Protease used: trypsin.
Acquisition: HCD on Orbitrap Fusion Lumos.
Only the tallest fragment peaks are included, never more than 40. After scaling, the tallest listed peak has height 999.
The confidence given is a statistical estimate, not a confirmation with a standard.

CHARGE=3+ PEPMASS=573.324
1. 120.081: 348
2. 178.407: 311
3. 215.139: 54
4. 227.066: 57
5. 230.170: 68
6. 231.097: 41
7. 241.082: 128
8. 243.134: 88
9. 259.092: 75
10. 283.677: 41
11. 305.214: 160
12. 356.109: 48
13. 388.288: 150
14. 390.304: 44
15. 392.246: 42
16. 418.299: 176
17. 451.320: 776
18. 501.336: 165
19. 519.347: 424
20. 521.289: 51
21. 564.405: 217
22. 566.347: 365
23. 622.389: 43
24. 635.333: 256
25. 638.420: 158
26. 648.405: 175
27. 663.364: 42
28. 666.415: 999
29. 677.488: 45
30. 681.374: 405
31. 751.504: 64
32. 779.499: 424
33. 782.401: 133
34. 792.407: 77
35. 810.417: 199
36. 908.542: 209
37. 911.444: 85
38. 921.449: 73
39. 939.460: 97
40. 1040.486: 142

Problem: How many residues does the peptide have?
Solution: Peptide length = 9 residues.

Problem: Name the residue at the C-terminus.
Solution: K (lysine).

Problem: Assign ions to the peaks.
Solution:
120.081	imm. F
215.139	int. LE-CO
231.097	int. EE-CO
241.082	int. EE-H2O
243.134	int. LE
259.092	int. EE
283.677	y2(2+)
305.214	whole tag
390.304	a1
418.299	b1
451.320	y1
501.336	b2-H2O
519.347	b2
566.347	y2
638.420	a3
648.405	b3-H2O
663.364	y3-H2O
666.415	b3
681.374	y3
751.504	a4
779.499	b4
792.407	y4-H2O
810.417	y4
908.542	b5
921.449	y5-H2O
939.460	y5

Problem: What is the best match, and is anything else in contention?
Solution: [TMTpro]-LTFLEEDDK[TMTpro] - firm

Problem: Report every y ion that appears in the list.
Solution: y1, y2, y3, y4 and y5.